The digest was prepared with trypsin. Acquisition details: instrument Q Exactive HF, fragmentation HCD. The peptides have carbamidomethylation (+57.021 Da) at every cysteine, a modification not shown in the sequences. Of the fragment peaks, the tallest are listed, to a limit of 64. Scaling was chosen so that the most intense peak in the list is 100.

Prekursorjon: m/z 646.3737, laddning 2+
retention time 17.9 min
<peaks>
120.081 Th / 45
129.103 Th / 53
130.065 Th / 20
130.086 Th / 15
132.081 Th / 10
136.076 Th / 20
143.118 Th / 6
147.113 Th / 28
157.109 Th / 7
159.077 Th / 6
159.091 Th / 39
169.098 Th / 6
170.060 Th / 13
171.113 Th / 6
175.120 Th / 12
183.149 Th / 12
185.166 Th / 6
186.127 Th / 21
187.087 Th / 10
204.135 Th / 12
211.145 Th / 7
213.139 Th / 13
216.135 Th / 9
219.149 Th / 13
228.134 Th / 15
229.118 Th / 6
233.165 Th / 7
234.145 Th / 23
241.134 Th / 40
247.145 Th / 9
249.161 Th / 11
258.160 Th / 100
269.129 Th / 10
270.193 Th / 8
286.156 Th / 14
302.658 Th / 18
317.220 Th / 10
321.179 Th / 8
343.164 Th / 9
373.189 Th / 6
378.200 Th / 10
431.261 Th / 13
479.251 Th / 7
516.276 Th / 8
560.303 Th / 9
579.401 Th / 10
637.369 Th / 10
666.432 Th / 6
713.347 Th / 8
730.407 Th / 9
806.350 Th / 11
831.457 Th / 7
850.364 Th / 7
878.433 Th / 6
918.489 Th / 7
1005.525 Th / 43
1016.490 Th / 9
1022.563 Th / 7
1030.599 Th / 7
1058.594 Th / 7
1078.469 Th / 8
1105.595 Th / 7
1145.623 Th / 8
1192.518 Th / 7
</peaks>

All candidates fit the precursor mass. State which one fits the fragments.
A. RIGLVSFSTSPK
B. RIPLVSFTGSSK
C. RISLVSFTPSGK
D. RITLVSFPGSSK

B
The b and y ion matches total 4 for A, 12 for B, 5 for C and 8 for D.

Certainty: firm, 99%
Assigned peaks: 147.113 y1; 234.145 y2; 321.179 y3; 378.200 y4; 479.251 y5; 713.347 y7; 1022.563 y10; 270.193 b2; 579.401 b5; 666.432 b6; 1058.594 b10; 1145.623 b11; 129.103 y1-18; 130.086 y1-17; 216.135 y2-18; 1005.525 y10-17; 637.369 p-18^2+; 120.081 immonium F
Likely interfering peptide: WVSSTGIENIGK, charge 2, m/z 645.84; its peaks: 204.135 y2; 286.156 b2; 317.220 y3; 373.189 b3; 431.261 y4; 560.303 y5; 730.407 y7; 831.457 y8; 918.489 y9